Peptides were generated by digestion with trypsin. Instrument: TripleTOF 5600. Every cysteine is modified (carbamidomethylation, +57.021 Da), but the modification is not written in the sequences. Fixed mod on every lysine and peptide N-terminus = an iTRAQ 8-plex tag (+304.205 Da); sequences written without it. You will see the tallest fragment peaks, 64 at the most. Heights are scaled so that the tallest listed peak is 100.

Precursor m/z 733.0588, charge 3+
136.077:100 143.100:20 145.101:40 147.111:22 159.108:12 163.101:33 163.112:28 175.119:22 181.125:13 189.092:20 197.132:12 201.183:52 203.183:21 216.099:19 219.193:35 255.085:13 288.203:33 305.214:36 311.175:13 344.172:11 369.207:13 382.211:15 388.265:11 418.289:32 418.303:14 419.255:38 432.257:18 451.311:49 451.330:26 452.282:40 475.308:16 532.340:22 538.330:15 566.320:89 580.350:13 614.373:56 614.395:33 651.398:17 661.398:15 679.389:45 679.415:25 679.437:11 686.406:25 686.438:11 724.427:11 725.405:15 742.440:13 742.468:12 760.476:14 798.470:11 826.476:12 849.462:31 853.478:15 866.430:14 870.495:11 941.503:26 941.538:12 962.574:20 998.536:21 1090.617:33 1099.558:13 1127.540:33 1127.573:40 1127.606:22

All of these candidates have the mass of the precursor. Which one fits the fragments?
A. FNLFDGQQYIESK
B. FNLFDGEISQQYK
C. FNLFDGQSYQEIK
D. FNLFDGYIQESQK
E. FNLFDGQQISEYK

FNLFDGEISQQYK, labeled B.

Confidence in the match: 99%
Peak labels: 136.077 imm. Y, 305.214 whole tag, 451.311 y1, 452.282 b1, 538.330 a2, 566.320 b2, 614.373 y2, 661.398 b3-H2O, 679.415 b3, 724.427 y3-H2O, 725.405 y3-NH3, 742.440 y3, 826.476 b4, 853.478 y4-NH3, 870.495 y4, 941.503 b5, 998.536 b6, 1127.573 b7